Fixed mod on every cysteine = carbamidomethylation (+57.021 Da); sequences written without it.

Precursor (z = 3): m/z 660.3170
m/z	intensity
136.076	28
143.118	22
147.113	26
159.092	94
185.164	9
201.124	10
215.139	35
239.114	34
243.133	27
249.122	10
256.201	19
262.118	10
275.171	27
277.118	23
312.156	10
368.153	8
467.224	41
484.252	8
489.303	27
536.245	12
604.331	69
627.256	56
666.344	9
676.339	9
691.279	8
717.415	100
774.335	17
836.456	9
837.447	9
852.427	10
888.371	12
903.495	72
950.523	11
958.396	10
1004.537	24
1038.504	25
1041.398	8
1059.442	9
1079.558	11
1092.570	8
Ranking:
- HTEVCFNSTWLDTLGAK: 0.98
Calculated monoisotopic mass: 1977.9255 Da
Error: +1.9 ppm
Share of listed intensity explained: 67%
Bonds covered: 12 of 16
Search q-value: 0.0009
Species: Helicobacter pylori
What each peak is:
136.076	28	none
143.118	22	none
147.113	26	y_1
159.092	94	immonium W
185.164	9	none
201.124	10	y_2-NH3
215.139	35	int TL
239.114	34	b_2
243.133	27	none
249.122	10	none
256.201	19	none
262.118	10	int FN
275.171	27	y_3
277.118	23	none
312.156	10	none
368.153	8	b_3
467.224	41	b_4
484.252	8	none
489.303	27	y_5
536.245	12	none
604.331	69	y_6
627.256	56	b_5
666.344	9	none
676.339	9	none
691.279	8	none
717.415	100	y_7
774.335	17	none
836.456	9	none
837.447	9	none
852.427	10	none
888.371	12	b_7
903.495	72	y_8
950.523	11	none
958.396	10	none
1004.537	24	y_9
1038.504	25	none
1041.398	8	none
1059.442	9	none
1079.558	11	none
1092.570	8	none

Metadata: Sample conditions: organism: Helicobacter pylori. Protease: trypsin.